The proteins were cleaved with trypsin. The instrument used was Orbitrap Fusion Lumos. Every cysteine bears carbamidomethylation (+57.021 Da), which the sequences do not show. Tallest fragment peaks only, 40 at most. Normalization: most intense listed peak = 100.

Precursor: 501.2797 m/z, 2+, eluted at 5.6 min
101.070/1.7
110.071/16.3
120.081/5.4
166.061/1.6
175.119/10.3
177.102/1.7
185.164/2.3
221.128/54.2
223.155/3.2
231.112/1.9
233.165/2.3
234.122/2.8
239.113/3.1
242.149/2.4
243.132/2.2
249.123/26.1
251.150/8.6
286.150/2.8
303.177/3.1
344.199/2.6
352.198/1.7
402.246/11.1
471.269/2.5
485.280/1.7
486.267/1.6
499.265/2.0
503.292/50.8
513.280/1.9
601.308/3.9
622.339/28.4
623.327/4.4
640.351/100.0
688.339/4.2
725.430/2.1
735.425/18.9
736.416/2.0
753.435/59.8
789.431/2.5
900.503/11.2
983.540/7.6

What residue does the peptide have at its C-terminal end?
Arginine, symbol R.

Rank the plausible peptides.
TFLHTVQR
Posterior probability: 99%
Other candidates: -

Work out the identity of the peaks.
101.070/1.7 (Imm-Q)
110.071/16.3 (Imm-H)
120.081/5.4 (Imm-F)
166.061/1.6 (unassigned)
175.119/10.3 (y1)
177.102/1.7 (unassigned)
185.164/2.3 (unassigned)
221.128/54.2 (a2)
223.155/3.2 (internal LH-CO)
231.112/1.9 (b2-H2O)
233.165/2.3 (unassigned)
234.122/2.8 (unassigned)
239.113/3.1 (internal HT)
242.149/2.4 (unassigned)
243.132/2.2 (unassigned)
249.123/26.1 (b2)
251.150/8.6 (internal LH)
286.150/2.8 (y2-NH3)
303.177/3.1 (y2)
344.199/2.6 (b3-H2O)
352.198/1.7 (internal LHT)
402.246/11.1 (y3)
471.269/2.5 (a4)
485.280/1.7 (y4-H2O)
486.267/1.6 (y4-NH3)
499.265/2.0 (b4)
503.292/50.8 (y4)
513.280/1.9 (unassigned)
601.308/3.9 (unassigned)
622.339/28.4 (y5-H2O)
623.327/4.4 (y5-NH3)
640.351/100.0 (y5)
688.339/4.2 (unassigned)
725.430/2.1 (unassigned)
735.425/18.9 (y6-H2O)
736.416/2.0 (y6-NH3)
753.435/59.8 (y6)
789.431/2.5 (unassigned)
900.503/11.2 (y7)
983.540/7.6 (unassigned)

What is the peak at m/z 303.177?
mz=303.177; ion=y2; description=the last 2 residues (QR), charge 1+

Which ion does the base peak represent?
m/z 640.351 is assigned as y5, that is, the last 5 residues (HTVQR), charge 1+.

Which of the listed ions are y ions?
y1, y2, y3, y4, y5, y6 and y7.

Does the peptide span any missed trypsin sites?
There are none.